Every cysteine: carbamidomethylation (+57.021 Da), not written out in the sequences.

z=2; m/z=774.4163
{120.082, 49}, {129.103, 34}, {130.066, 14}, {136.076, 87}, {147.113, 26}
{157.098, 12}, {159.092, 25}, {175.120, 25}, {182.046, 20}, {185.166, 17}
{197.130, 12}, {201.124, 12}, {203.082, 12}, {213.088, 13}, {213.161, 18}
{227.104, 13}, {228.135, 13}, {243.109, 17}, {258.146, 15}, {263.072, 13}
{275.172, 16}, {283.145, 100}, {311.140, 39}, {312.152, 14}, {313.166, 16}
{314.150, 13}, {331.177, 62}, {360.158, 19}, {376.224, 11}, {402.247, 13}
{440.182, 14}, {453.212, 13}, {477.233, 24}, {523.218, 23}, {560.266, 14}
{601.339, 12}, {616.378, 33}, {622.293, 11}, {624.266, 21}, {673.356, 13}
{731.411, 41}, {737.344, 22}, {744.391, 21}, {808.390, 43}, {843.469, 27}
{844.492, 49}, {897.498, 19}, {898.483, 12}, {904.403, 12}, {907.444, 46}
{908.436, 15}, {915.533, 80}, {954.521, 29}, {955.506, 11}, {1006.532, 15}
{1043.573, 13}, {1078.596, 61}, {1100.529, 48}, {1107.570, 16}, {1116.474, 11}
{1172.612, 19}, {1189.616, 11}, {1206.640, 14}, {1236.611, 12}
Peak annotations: 175.120: y1 +R, 402.247: y3 +NL, 616.378: y5 +TI, 731.411: y6 +D, 844.492: y7 +I, 915.533: y8 +A, 1078.596: y9 +Y, 1206.640: y10 +Q, 157.098: b2 +VG, 228.135: b3 +A, 1189.616: y10-17, 453.212: b5-17, 129.103: a2, 243.109: internal-GAN, 314.150: internal-ANQ, 136.076: imm. Y
ID: VGANQYAIDTINLR
Chance of being right: 99%
PTMs: none | Calculated monoisotopic mass: 1546.8104 Da | Mass error: +5.0 ppm | Backbone bonds with an ion: 10 of 13 | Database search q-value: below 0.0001 | Residues whose order the peaks leave open: V1-G2, T10-I11, N12-L13

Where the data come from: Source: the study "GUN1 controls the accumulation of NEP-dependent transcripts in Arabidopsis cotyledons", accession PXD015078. The sample was taken from Arabidopsis thaliana. Proteolysis: trypsin. The instrument in this experiment was Q Exactive.